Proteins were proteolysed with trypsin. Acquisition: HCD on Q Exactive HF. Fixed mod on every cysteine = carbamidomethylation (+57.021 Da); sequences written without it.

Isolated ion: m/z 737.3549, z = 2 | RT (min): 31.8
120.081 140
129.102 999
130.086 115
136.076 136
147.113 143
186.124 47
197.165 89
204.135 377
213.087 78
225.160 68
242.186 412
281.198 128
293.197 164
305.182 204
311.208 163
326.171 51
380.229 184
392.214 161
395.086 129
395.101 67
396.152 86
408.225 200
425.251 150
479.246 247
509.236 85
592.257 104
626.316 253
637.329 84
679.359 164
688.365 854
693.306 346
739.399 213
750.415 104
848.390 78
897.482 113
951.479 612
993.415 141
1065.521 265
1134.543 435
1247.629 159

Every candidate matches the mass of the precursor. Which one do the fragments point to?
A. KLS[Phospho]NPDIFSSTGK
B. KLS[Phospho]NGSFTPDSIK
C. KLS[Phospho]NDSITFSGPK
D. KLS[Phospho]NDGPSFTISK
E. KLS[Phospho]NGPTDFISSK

KLS[Phospho]NPDIFSSTGK, labeled A. b and y ions matched in the spectrum: 11 for A, 4 for B, 4 for C, 4 for D and 4 for E.

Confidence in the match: 99%
Ion assignments:
147.113 → y1
204.135 → y2
305.182 → y3
392.214 → y4
479.246 → y5
626.316 → y6
739.399 → y7
951.479 → y9
1065.521 → y10
242.186 → b2
848.390 → b7
129.102 → y1-H2O
130.086 → y1-NH3
186.124 → y2-H2O
1134.543 → y11-H3PO4
1247.629 → y12-H3PO4
225.160 → b2-NH3
311.208 → b3-H3PO4
425.251 → b4-H3PO4
637.329 → b6-H3PO4
750.415 → b7-H3PO4
897.482 → b8-H3PO4
688.365 → precursor-H3PO4++
213.087 → internal-PD
326.171 → internal-PDI
120.081 → F immonium